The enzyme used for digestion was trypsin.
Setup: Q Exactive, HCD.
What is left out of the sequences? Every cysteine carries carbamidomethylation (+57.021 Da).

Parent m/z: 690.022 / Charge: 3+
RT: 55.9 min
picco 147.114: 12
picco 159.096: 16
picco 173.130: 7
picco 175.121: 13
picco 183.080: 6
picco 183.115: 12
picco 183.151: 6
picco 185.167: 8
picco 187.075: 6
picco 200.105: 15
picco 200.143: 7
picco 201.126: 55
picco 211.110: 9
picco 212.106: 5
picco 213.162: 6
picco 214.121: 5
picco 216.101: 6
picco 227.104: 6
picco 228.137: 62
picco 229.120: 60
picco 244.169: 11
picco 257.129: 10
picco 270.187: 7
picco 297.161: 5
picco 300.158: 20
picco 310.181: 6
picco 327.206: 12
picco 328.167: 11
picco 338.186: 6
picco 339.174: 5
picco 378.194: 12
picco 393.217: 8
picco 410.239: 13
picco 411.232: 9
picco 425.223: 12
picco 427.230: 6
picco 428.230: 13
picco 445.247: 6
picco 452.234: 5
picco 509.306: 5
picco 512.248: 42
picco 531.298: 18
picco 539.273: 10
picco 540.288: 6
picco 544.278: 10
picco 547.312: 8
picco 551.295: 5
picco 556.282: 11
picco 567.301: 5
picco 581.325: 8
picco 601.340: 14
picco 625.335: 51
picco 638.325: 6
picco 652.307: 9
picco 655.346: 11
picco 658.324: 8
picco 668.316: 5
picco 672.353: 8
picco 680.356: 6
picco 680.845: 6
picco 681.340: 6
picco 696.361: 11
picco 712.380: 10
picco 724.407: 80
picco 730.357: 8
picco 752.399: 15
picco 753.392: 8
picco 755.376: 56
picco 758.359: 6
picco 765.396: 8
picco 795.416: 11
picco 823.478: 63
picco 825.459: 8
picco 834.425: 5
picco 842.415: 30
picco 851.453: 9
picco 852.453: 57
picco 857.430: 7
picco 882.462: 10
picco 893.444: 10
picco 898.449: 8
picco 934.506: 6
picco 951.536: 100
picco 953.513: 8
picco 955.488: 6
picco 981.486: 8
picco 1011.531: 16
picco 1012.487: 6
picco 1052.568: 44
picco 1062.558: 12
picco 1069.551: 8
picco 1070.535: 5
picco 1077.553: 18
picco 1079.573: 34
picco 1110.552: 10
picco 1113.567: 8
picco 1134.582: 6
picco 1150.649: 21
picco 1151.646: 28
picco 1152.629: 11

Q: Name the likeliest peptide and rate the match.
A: INHSIFWTNLSPNGGGEPK (99%)

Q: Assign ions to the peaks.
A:
147.114  y1
159.096  immonium W
200.143  a2
211.110  b2-NH3
228.137  b2
244.169  y2
378.194  y8++
452.234  b4
544.278  y6
547.312  b5-H2O
658.324  y7
712.380  b6
755.376  y8
842.415  y9
898.449  b7
955.488  y10
981.486  b8-H2O
1069.551  y11
1113.567  b9

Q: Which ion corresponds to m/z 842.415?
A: m/z: 842.415 | Ion: y9 | Description: the last 9 residues (SPNGGGEPK), charge 1+

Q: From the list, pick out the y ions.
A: y1, y2, y6, y7, y8, y9, y10 and y11.

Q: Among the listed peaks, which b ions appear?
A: b2, b4, b6, b7 and b9.